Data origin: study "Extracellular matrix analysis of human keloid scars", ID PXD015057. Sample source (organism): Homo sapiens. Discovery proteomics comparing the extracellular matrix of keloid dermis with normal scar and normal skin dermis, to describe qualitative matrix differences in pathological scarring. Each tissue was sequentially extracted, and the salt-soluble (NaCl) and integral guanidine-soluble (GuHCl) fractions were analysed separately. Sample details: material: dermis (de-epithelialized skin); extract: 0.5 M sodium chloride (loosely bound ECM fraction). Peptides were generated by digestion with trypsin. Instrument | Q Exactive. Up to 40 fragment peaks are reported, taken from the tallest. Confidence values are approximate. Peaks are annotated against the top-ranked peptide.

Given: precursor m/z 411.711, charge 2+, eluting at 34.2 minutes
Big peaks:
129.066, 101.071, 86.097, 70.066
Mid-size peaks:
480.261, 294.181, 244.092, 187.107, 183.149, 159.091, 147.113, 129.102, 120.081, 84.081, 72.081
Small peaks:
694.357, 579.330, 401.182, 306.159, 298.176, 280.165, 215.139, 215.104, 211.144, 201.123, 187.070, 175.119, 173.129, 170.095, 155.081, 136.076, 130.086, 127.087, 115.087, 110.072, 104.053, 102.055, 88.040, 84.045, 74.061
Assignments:
147.113: y_1
294.181: y_2
480.261: y_3
579.330: y_4
694.357: y_5
129.066: b_2
244.092: b_3
129.102: y_1-H2O
130.086: y_1-NH3
101.071: a_2
187.070: int AD
187.107: int DV-CO
215.104: int DV
401.182: int DVW
72.081: imm. V
84.081: imm. K-NH3
88.040: imm. D
120.081: imm. F
159.091: imm. W
Possible sequences: {"GADVWFK": "confident"}
Elemental formula: C40H55N9O10
Calculated mass: 821.4072 Da
Source protein: Protein S100-A8 (S100A8, P05109)
Stretches of unproven order: G1-A2